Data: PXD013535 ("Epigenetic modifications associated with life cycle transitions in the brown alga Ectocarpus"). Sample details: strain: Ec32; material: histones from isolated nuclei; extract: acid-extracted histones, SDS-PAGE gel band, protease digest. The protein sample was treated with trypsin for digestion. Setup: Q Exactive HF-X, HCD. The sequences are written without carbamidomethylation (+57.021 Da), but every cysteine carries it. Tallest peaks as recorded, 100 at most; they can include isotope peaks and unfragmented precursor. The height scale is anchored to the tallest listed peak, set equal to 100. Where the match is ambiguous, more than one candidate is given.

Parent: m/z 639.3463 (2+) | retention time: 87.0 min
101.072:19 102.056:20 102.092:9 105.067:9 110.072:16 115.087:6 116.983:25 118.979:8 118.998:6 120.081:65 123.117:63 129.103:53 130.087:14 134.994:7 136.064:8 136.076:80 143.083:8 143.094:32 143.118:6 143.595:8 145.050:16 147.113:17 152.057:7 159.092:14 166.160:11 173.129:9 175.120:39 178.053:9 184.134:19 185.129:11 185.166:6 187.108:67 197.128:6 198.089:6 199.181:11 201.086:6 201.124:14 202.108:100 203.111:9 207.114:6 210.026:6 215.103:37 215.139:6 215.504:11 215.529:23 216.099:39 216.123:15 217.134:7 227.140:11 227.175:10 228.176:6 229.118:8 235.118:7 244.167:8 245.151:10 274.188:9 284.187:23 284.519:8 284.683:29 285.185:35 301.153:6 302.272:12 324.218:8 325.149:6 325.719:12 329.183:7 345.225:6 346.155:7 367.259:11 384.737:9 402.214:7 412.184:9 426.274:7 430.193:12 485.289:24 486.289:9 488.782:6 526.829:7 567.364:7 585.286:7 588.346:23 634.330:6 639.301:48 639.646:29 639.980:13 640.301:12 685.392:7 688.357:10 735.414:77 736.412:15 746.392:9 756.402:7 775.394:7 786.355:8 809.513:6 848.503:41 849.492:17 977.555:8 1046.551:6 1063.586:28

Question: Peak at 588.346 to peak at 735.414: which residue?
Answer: Spacing 147.068 -> phenylalanine (F), residue mass 147.068.

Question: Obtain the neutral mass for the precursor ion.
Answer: That works out to 1276.678 Da: (m/z − 1.00728) × 2.

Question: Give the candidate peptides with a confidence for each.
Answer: DVSQIFSNLVR
Estimated confidence: 0.99

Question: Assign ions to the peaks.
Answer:
101.072	imm Q
120.081	imm F
175.120	y1
187.108	a2
215.103	b2
274.188	y2
329.183	int(SQI)
412.184	b4-H2O
430.193	b4
488.782	y8^2
588.346	y5
735.414	y6
736.412	y6+i
848.503	y7
1046.551	y9-NH3
1063.586	y9